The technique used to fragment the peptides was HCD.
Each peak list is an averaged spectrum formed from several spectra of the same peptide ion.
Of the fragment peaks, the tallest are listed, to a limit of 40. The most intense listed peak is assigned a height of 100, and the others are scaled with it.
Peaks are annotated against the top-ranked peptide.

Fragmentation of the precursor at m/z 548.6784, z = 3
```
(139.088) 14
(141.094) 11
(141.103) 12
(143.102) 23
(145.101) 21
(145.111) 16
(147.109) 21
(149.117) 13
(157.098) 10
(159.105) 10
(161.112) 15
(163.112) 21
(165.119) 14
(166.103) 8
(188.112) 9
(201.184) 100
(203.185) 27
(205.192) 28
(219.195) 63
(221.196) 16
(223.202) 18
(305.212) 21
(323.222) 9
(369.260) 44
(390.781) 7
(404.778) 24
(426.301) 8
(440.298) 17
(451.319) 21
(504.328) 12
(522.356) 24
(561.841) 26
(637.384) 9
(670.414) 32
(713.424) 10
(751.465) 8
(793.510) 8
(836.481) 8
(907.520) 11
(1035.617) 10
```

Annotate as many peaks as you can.
y1 = 451.32, y2 = 522.36, y3 = 637.38, y5 = 836.48, y6 = 907.52, b1^2 = 369.26, b2^2 = 404.78, b3^2 = 440.30, b4^2 = 504.33, b5^2 = 561.84, cleaved tag = 305.21

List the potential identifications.
[iTRAQ8plex]-K[iTRAQ8plex]AAQDAK[iTRAQ8plex]
Posterior probability: 0.99

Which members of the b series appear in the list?
b1, b2, b3, b4 and b5.

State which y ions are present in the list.
y1, y2, y3, y5 and y6.

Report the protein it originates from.
Probable transcriptional regulatory protein YebC (yebC, P0A8A0), residues 14 to 20.

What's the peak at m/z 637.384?
That's y3 at m/z 637.384, in other words the last 3 residues (DAK), charge 1+.